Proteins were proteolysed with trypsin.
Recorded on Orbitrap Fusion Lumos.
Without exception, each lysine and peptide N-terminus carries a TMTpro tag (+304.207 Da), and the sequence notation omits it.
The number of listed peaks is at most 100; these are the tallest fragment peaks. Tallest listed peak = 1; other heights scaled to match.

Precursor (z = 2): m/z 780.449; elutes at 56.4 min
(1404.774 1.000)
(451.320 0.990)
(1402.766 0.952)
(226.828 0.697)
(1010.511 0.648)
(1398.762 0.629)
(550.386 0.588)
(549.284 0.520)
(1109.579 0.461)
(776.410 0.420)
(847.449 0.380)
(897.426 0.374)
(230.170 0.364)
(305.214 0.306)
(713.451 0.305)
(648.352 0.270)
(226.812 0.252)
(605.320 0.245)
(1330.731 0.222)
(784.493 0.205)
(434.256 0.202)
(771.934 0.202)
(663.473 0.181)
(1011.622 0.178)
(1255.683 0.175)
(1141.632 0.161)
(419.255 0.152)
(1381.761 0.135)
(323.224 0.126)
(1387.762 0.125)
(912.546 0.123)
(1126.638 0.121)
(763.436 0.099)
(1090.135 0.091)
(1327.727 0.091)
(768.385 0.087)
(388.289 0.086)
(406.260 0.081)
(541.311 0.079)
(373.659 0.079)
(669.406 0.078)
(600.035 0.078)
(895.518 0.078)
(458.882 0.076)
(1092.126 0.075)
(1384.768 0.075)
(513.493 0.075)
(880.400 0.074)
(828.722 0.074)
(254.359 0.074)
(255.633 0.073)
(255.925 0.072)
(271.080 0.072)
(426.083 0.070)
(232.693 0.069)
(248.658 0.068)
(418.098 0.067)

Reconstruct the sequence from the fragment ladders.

In neutral form, the 2+ precursor at m/z 780.449 has a mass of 1558.883 Da.

Series: y; read from: C-terminus; start: water plus a proton (19.018):
y1 451.320: +432.302 = K(+304.21)
y2 550.386: +99.066 = V
y3 713.451: +163.065 = Y
y4 784.493: +71.042 = A
y5 912.546: +128.053 = Q
y6 1011.622: +99.076 = V
y7 1126.638: +115.016 = D
How far from the last y ion to MH+? 433.25 = E with the terminal +304.21

b fragments, read from the N-terminus, starting with one proton (1.007):
b1 434.256: +433.249 = E with the terminal +304.21
b2 549.284: +115.028 = D
b3 648.352: +99.068 = V
b4 776.410: +128.058 = Q
b5 847.449: +71.039 = A
b6 1010.511: +163.062 = Y
b7 1109.579: +99.068 = V
Spacing between the final b ion and MH+ minus water: 432.30 = K(+304.21)

The matching sequence is EDVQAYVK, which has a calculated mass of 1558.885 Da.

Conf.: 0.99
Fragment ions: {"intact tag": 305.214, "a1": 406.260, "b1": 434.256, "y1": 451.320, "b2": 549.284, "y2": 550.386, "b3": 648.352, "y3": 713.451, "parent-NH3++": 771.934, "b4": 776.410, "y4": 784.493, "b5": 847.449, "y5-NH3": 895.518, "y5": 912.546, "b6": 1010.511, "y6": 1011.622, "b7": 1109.579, "y7": 1126.638}